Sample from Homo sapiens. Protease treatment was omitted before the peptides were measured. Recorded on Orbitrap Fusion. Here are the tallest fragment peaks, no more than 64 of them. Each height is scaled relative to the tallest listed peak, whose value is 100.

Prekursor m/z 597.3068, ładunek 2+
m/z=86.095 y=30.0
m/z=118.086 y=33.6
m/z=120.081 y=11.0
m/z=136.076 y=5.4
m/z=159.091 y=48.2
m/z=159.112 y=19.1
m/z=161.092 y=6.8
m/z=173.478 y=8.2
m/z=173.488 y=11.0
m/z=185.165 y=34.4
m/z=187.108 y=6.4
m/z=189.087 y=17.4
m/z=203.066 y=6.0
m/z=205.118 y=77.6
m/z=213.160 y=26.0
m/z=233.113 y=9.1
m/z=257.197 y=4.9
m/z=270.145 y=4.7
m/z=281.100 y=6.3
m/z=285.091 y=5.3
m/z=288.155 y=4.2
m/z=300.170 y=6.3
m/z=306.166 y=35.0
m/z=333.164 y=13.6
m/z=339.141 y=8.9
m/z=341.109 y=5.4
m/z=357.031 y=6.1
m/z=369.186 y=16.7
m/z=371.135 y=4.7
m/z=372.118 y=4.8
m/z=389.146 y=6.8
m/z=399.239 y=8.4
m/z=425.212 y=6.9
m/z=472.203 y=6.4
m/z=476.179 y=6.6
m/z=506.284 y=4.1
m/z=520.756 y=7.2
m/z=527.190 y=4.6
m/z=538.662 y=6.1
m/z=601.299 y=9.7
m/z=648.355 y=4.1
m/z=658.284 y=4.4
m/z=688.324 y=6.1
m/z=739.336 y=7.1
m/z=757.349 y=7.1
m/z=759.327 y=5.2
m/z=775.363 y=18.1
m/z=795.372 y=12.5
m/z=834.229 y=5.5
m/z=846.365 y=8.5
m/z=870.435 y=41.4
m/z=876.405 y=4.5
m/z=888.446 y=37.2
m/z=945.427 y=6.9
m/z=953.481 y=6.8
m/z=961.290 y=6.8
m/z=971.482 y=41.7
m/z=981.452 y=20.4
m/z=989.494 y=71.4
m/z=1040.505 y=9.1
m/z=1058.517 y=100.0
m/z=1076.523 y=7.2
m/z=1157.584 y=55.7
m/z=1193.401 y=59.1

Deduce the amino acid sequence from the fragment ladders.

The precursor at m/z 597.3068 with charge 2+ has a neutral mass of 1192.599 Da.

Starting from water plus a proton (19.018), the y series reads from the C-terminus:
y1 118.086: +99.068 = V
y2 205.118: +87.032 = S
y3 306.166: +101.048 = T
y5 506.284: +200.118 = possibly L/I + S, or T + V (order not shown)
y? 795.372: +289.088 = possibly C + W (order not shown)
y? 981.452: +186.080 = W
Subtract the last y ion from the whole peptide (MH+): 212.15 = possibly L/I + V (order not shown)

The b series is read from the N-terminus and starts from a proton (1.007):
b2 213.160: +212.153 = possibly L/I + V (order not shown)
b3 399.239: +186.079 = W
b5 601.299: +202.060 = possibly A + M, or C + V, or D + S (order not shown)
b6 688.324: +87.025 = S
b7 775.363: +87.039 = S
b8 888.446: +113.083 = L/I
b9 989.494: +101.048 = T
b10 1076.523: +87.029 = S
Gap between the last b ion and the whole peptide (MH+, less water): 99.07 = V

These steps get as far as <gap 212.153>W<gap 202.060>SSLTSV, leaving the gaps open. Leu and Ile weigh the same, so both are written L.

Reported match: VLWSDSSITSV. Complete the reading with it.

VL weighs 212.152, for the gap of 212.153.
SD weighs 202.059, for the gap of 202.060.
Its calculated mass is 1192.598 Da, and the precursor gives 1192.599.

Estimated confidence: 99%
Matched peaks: 86.095 [L/I immonium], 118.086 [y1], 159.091 [W immonium], 161.092 [internal TS-CO], 185.165 [a2], 187.108 [y2-H2O], 189.087 [internal TS], 203.066 [internal SD], 205.118 [y2], 213.160 [b2], 288.155 [y3-H2O], 300.170 [internal LW], 306.166 [y3], 371.135 [internal WSD-H2O], 389.146 [internal WSD], 399.239 [b3], 476.179 [internal WSDS], 506.284 [y5], 601.299 [b5], 688.324 [b6], 757.349 [b7-H2O], 775.363 [b7], 795.372 [y8], 870.435 [b8-H2O], 888.446 [b8], 971.482 [b9-H2O], 981.452 [y9], 989.494 [b9], 1058.517 [b10-H2O], 1076.523 [b10]